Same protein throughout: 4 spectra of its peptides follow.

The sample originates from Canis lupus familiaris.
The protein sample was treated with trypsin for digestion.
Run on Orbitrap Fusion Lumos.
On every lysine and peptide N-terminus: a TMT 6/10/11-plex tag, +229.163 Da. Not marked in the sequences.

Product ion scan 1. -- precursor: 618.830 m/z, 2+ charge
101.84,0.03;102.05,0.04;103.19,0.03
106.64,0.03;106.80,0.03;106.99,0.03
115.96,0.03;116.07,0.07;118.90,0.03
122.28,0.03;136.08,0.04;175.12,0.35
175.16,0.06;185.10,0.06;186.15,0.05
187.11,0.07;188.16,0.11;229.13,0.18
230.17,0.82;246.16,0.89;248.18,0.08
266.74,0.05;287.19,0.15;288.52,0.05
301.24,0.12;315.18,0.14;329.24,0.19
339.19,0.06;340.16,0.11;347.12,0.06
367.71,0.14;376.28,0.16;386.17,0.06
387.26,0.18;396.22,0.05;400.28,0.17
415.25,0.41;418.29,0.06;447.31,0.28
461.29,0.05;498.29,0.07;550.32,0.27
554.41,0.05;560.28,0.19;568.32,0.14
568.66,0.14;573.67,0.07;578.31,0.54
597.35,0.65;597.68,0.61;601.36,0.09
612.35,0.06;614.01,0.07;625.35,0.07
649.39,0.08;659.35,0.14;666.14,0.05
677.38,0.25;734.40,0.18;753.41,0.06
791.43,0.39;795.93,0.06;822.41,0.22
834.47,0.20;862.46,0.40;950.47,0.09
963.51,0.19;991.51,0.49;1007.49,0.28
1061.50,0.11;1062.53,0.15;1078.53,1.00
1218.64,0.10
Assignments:
ion	m/z
y1 +R	175.12
y2 +A	246.16
y6	560.28
y7 +V	659.35
y8 +Y	822.41
y9 +Q	950.47
b1 +G	287.19
b2 +Q	415.25
b3 +Y	578.31
b4 +V	677.38
b5 +G	734.40
b6 +G	791.43
b7 +A	862.46
b8 +E	991.51
y2-NH3	229.13
a2	387.26
a3	550.32
a4	649.39
a7	834.47
a8	963.51
Imm-E	102.05
Imm-Y	136.08
whole tag	230.17
Shortlist:
#1 GQYVGGAEAR, probability 99%

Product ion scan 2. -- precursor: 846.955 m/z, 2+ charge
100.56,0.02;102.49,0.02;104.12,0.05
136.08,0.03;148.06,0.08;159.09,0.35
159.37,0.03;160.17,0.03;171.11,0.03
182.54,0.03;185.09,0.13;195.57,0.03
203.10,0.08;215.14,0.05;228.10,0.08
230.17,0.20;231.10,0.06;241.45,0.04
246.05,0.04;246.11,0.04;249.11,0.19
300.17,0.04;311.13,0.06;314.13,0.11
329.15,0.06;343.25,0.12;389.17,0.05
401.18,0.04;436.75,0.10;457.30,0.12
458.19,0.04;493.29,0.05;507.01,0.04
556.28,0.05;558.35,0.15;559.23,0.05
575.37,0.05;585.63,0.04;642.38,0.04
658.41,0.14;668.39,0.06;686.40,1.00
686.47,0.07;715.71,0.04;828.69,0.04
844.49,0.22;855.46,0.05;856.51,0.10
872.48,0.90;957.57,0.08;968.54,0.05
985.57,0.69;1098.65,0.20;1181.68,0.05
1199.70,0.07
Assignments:
ion	m/z
y1 +E	148.06
y2 +T	249.11
b1 +I	343.25
b2 +N	457.30
b3 +T	558.35
b4 +Q	686.40
b5 +W	872.48
b6 +L	985.57
b7 +L	1098.65
b8 +T	1199.70
y2-H2O	231.10
y4-H2O	389.17
b4-H2O	668.39
b5-NH3	855.46
b6-NH3	968.54
b8-H2O	1181.68
a4	658.41
a5	844.49
a6	957.57
internal TT-H2O	185.09
internal TT	203.10
internal LT	215.14
internal TSG-H2O	228.10
internal TSG	246.11
internal WL	300.17
Imm-W	159.09
whole tag	230.17
Shortlist:
#1 INTQWLLTSGTTE, probability 99%

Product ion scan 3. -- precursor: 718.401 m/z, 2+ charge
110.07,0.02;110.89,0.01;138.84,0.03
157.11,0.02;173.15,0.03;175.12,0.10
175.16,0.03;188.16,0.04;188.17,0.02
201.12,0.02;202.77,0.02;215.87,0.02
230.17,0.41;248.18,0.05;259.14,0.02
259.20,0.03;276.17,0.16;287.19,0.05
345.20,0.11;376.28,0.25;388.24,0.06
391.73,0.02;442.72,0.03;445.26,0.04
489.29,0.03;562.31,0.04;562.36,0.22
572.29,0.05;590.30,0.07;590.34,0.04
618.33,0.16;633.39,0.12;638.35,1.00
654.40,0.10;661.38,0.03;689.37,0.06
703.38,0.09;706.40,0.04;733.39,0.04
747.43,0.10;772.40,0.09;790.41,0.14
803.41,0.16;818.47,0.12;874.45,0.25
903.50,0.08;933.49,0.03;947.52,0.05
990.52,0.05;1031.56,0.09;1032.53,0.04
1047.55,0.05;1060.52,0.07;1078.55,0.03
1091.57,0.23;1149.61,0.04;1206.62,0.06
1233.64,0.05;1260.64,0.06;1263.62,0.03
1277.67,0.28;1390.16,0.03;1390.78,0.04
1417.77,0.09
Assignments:
ion	m/z
y1 +K	376.28
y2 +W	562.36
y3 +A	633.39
y4 +N	747.43
y5 +A	818.47
y6 +E	947.52
y8 +TT	1149.61
b1 +G	287.19
b2 +T	388.24
b3 +T	489.29
b4 +E	618.33
b5 +A	689.37
b6 +N	803.41
b7 +A	874.45
b8 +W	1060.52
a1	259.20
a5	661.38
a8	1032.53
whole tag	230.17
Shortlist:
#1 GTTEANAWK, probability 99%

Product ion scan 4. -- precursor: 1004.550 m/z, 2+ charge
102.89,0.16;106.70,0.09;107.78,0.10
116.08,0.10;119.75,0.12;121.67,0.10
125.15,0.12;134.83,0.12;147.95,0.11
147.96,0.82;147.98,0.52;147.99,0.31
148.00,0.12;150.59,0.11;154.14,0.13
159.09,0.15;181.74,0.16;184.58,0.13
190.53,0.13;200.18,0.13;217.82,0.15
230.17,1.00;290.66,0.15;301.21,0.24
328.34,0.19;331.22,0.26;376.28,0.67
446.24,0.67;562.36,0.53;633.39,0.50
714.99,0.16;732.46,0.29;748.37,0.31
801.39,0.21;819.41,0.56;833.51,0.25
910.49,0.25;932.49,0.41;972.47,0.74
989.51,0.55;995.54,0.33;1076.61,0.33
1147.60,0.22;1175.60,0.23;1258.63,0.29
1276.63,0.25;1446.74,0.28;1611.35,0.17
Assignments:
ion	m/z
y1 +K	376.28
y2 +W	562.36
y3 +A	633.39
y4 +V	732.46
y5 +T	833.51
y7 +GW	1076.61
b1 +T	331.22
b2 +D	446.24
b6	748.37
b7 +A	819.41
b8 +L	932.49
b9 +G	989.51
b10 +W	1175.60
b11 +T	1276.63
b13 +VA	1446.74
b7-H2O	801.39
b11-H2O	1258.63
a10	1147.60
parent-H2O++	995.54
Imm-W	159.09
whole tag	230.17
Shortlist:
#1 TDGSGTALGWTVAWK, probability 99%

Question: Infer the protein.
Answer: Streptavidin (P22629, Streptomyces avidinii).

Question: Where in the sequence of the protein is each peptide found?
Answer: TDGSGTALGWTVAWK (90-104), GQYVGGAEAR (118-127), INTQWLLTSGTTE (128-140), GTTEANAWK (137-145).

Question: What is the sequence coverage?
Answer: Sequence coverage: 43/183 residues, 23%.